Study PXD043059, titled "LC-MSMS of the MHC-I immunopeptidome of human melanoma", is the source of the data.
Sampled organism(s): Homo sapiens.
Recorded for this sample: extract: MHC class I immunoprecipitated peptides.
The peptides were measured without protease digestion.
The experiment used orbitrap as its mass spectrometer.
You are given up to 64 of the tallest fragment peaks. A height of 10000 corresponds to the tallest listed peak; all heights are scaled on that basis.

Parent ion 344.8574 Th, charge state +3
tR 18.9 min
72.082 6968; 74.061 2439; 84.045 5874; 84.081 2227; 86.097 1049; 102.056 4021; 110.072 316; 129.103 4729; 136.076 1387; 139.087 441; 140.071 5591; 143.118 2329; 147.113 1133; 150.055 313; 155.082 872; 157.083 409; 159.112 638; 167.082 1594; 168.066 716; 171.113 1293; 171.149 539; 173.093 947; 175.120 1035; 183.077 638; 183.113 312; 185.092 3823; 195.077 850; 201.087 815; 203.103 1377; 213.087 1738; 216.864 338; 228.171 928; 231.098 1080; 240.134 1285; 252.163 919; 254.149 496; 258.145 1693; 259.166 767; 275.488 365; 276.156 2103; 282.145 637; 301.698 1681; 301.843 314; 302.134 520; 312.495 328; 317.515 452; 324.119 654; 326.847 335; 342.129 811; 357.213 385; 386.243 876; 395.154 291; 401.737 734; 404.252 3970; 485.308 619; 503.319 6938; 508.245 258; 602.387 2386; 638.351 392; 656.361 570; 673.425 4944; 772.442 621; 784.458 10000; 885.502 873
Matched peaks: 147.113 [y1 +K] | 74.061 [y1++] | 276.156 [y2 +E] | 404.252 [y3 +K] | 503.319 [y4 +V] | 252.163 [y4++] | 602.387 [y5 +V] | 301.698 [y5++] | 673.425 [y6 +A] | 401.737 [y7++ +E] | 301.843 [y8+++ +T] | 231.098 [b2 +ET] | 129.103 [y1-H2O] | 258.145 [y2-H2O] | 386.243 [y3-H2O] | 485.308 [y4-H2O] | 784.458 [y7-H2O] | 885.502 [y8-H2O] | 213.087 [b2-H2O] | 342.129 [b3-H2O] | 102.056 [a1] | 203.103 [a2] | 143.118 [internal AV-CO] | 171.113 [internal AV] | 173.093 [internal EA-CO] | 183.077 [internal EA-H2O] | 201.087 [internal EA] | 228.171 [internal VK] | 302.134 [internal TEA] | 357.213 [internal VKE] | 72.082 [V immonium] | 84.045 [E-H2O immonium] | 84.081 [K-NH3 immonium]
Candidate: ETEAVVKEK (confidence 99%)
Modified residues: none
Elemental formula: C44H77N11O17
Monoisotopic mass: 1031.5499 Da
Mass error: +0.5 ppm
Source protein: Spectrin beta chain, non-erythrocytic 1 (SPTBN1, Q01082)
Position in protein: 1346-1354
Precursor neutral mass: 1031.550 Da
Order not fixed by the main ion series: none